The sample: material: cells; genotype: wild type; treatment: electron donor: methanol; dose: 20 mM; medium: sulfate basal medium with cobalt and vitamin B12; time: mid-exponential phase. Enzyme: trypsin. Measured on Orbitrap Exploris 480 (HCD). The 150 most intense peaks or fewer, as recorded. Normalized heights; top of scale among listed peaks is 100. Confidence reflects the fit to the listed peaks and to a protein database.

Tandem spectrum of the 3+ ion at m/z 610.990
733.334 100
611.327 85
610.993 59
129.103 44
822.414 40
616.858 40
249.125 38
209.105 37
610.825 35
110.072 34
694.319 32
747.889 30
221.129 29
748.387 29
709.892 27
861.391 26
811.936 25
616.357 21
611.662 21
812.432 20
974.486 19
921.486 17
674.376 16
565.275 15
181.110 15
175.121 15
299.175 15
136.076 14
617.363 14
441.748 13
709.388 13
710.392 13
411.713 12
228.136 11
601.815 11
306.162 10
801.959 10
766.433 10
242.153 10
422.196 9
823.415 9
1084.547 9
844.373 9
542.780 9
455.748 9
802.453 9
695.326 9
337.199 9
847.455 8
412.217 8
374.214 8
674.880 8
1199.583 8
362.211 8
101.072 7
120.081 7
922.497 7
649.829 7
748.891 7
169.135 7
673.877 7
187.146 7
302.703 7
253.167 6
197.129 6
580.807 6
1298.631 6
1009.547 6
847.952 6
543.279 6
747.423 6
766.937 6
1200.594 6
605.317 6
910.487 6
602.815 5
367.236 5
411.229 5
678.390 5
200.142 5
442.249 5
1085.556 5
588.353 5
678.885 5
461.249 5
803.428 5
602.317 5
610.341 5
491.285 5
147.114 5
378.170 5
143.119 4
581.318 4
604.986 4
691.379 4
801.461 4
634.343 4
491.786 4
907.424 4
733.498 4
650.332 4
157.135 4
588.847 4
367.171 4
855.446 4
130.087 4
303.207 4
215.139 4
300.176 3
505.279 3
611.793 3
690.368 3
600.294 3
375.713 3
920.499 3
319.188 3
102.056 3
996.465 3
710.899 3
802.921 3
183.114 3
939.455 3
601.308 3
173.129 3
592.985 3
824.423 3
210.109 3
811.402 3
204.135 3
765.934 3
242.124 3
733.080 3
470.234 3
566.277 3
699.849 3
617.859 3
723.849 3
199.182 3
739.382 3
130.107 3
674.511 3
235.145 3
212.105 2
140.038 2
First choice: HAKPVVDYVKEFNER - firm
Matched intensity: 47%
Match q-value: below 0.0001
Protein: Uncharacterized protein (C3Y92_13295, A0A4P6HS32)
Observed mass: 1829.948 Da
Stretches of unproven order: P4-V5, F12-E14
Assignments:
611.33  parent^3+ isotope
610.99  parent^3+
822.41  y6
209.11  b2
110.07  imm(H)
694.32  y5
747.89  y12^2+
748.39  y12^2+ isotope
811.94  y13^2+
611.66  parent^3+ 2nd isotope
812.43  y13^2+ isotope
921.49  y7
565.28  y4
181.11  a2
175.12  y1
136.08  imm(Y)
411.71  y6^2+
823.42  y6 isotope
1084.55  y8
542.78  y8^2+
455.75  b8^2+
695.33  y5 isotope
337.20  b3
847.46  y14^2+
412.22  y6^2+ isotope
374.21  b7^2+
1199.58  y9
120.08  imm(F)
922.50  y7 isotope
649.83  y10^2+
748.89  y12^2+ 2nd isotope
1298.63  y10
1009.55  b9
847.95  y14^2+ isotope
543.28  y8^2+ isotope
747.42  b7
1200.59  y9 isotope
605.32  parent-NH3^3+
910.49  b8
411.23  PVVD internal
1085.56  y8 isotope
461.25  y7^2+
803.43  y13-NH3^2+
378.17  VDY internal
604.99  parent-H2O^3+
650.33  y10^2+ isotope
505.28  b9^2+
690.37  y11-H2O^2+
600.29  y9^2+
319.19  b3-H2O
102.06  imm(E)
802.92  y13-H2O^2+
824.42  y6 2nd isotope
210.11  b2 isotope
566.28  y4 isotope
739.38  y12-NH3^2+
Further peaks fit a co-eluting peptide: TFIQPSQDMR (2+), giving b2 249.13, y2 306.16, b3 362.21, y6 733.33, y7 861.39, y8 974.49